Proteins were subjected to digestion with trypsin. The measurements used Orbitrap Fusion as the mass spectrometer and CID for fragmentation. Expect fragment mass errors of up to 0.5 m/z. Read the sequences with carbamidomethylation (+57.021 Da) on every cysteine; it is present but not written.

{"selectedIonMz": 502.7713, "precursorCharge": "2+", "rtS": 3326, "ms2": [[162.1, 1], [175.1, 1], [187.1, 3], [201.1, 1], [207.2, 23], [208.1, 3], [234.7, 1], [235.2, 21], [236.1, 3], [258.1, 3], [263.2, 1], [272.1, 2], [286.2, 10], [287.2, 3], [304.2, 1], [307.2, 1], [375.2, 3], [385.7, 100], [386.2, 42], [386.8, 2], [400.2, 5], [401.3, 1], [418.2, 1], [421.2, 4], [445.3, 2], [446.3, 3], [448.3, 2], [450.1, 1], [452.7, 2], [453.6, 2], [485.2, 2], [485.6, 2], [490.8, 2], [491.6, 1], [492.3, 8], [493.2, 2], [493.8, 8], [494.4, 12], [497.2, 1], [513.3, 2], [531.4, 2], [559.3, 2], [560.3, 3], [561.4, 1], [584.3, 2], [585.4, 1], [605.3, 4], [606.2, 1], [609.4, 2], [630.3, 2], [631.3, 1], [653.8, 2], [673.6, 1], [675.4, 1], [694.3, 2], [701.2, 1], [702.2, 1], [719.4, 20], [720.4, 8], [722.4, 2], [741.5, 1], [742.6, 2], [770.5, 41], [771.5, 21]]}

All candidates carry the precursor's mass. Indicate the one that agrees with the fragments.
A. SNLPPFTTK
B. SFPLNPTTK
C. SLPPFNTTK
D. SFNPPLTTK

Best fit: B
Totals of matched b and y ions: 0 for A, 8 for B, 1 for C and 5 for D.

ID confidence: 85%
Peak identities:
* 207.2 = a2
* 235.2 = b2
* 385.7 = y7^2
* 446.3 = y4
* 493.8 = precursor-H2O^2
* 559.3 = b5
* 560.3 = y5
* 561.4 = y5 M+1
* 770.5 = y7
* 771.5 = y7 M+1